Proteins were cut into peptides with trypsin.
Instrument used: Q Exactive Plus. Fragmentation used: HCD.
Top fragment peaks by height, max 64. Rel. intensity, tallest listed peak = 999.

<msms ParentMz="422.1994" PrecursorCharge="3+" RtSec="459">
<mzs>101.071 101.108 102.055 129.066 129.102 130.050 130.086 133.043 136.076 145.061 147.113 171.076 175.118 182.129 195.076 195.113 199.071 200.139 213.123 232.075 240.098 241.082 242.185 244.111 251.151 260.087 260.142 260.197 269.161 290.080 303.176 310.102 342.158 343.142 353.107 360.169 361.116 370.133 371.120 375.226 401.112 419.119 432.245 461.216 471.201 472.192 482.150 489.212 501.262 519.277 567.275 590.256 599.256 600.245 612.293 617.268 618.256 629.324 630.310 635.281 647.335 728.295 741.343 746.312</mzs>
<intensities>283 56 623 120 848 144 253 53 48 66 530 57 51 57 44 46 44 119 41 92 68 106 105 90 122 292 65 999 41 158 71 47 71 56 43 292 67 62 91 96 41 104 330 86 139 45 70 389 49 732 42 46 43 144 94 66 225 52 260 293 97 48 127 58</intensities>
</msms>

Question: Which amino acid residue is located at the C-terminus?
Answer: That is lysine (K).

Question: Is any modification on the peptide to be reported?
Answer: Yes, the peptide carries carbamidomethylation on C3.

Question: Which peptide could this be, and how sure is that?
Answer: KAC(+57.02)EEQSGDLK (99%)

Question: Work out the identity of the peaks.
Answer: y2 at 260.197 | y1-H2O at 129.102 | y5 at 519.277 | immonium E at 102.055 | y1 at 147.113 | b4 at 489.212 | y4 at 432.245 | int SGD at 260.087 | b3 at 360.169 | immonium Q at 101.071 | y6-NH3 at 630.310 | y1-NH3 at 130.086 | b5 at 618.256 | int C(+57.02)E at 290.080 | b5-H2O at 600.245 | b4-H2O at 471.201 | b2 at 200.139 | y2-H2O at 242.185 | int C(+57.02)EE at 419.119 | y6 at 647.335 | y3 at 375.226 | int AC(+57.02) at 232.075 | a4 at 461.216 | b3-H2O at 342.158 | int AC(+57.02)E at 361.116 | int SG at 145.061 | y5++ at 260.142 | b6 at 746.312 | b2-H2O at 182.129 | b3-NH3 at 343.142 | a1 at 101.108 | immonium C(cam) at 133.043 | y6-H2O at 629.324 | y5-H2O at 501.262 | a5 at 590.256 | int C(+57.02)EE-H2O at 401.112

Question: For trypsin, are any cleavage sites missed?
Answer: Yes: after K1 (1 in all).

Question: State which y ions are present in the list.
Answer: y1, y2, y3, y4, y5 and y6.

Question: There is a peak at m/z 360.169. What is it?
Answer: m/z: 360.169 | Ion: b3 | Description: the first 3 residues (KAC), charge 1+